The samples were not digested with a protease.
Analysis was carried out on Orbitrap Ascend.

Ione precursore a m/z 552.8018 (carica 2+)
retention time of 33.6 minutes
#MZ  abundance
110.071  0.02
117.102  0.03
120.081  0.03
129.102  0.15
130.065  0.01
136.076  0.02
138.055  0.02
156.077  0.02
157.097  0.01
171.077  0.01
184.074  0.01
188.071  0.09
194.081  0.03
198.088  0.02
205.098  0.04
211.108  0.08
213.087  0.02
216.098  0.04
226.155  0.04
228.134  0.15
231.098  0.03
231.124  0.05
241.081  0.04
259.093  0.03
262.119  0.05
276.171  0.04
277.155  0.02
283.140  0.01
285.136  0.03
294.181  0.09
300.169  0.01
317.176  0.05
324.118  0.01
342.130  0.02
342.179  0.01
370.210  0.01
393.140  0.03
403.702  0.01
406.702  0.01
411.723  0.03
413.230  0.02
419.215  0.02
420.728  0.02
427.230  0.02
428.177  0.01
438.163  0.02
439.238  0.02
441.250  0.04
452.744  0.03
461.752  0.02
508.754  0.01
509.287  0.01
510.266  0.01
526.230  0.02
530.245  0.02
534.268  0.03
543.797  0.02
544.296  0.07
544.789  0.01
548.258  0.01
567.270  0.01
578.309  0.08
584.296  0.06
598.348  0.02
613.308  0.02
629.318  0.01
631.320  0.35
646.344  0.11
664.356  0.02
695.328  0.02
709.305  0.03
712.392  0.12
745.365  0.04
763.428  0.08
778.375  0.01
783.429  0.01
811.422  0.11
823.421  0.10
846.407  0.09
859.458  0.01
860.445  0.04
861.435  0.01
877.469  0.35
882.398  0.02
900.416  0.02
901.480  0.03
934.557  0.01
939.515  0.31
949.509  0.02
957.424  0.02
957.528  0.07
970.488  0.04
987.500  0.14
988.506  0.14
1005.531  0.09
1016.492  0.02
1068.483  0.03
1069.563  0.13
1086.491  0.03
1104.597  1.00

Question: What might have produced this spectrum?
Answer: VQNGKHFKF [99%]

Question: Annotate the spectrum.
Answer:
precursor 1104.597
y7 877.469
b8 939.515
b2 228.134
y8-NH3 988.506
b6-H2O 646.344
b7 811.422
y8 1005.531
y2 294.181
b2-NH3 211.108
y4 578.309
y6 763.428
y7-NH3 860.445
y2-H2O 276.171
y3 441.250
immonium F 120.081
immonium H 110.071
int. KHF 413.230
precursor-H2O^2 543.797
y7^2 439.238
b6 664.356
y2-NH3 277.155
b8-NH3^2 461.752
a7 783.429
b5-NH3 510.266
b3 342.179
int. NGK 300.169
b5-H2O 509.287
Looks chimeric with: EETNPKGSGW (2+), giving y1 205.098, b2 259.093, y2 262.119, y5 534.268, y6 631.320, y7 745.365, y8 846.407